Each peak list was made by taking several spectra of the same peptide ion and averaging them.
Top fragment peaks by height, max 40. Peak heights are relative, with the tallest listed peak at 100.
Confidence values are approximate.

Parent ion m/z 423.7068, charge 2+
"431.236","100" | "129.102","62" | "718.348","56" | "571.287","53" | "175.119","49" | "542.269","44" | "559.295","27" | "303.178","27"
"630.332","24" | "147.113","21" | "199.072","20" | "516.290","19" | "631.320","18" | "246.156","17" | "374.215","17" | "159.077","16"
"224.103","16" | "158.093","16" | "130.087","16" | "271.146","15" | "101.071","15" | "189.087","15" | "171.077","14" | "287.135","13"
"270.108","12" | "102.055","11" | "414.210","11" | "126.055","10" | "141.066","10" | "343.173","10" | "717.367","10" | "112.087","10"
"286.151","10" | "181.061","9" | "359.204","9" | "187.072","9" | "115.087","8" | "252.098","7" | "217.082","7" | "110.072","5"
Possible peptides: {"ESAQGAGAR": "confident"}
Modified residues: none | Formula: C32H55N13O14 | Matched intensity: 57% | Cleavages seen: 8 of 8 | Source protein: Cell shape-determining protein MreB (mreB, P0A9X4) | Position in protein: 128-136 | Organism: Escherichia coli
Annotation: 175.119 y1; 246.156 y2; 303.178 y3; 374.215 y4; 431.236 y5; 559.295 y6; 630.332 y7; 717.367 y8; 217.082 b2; 158.093 y1-17; 286.151 y3-17; 414.210 y5-17; 542.269 y6-17; 199.072 b2-18; 270.108 b3-18; 102.055 a1; 189.087 a2; 141.066 internal-SA-18; 159.077 internal-SA; 287.135 internal-SAQ; 101.071 Imm-Q; 112.087 Imm-R-17

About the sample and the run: The sample is from Escherichia coli. Fragmentation method: HCD.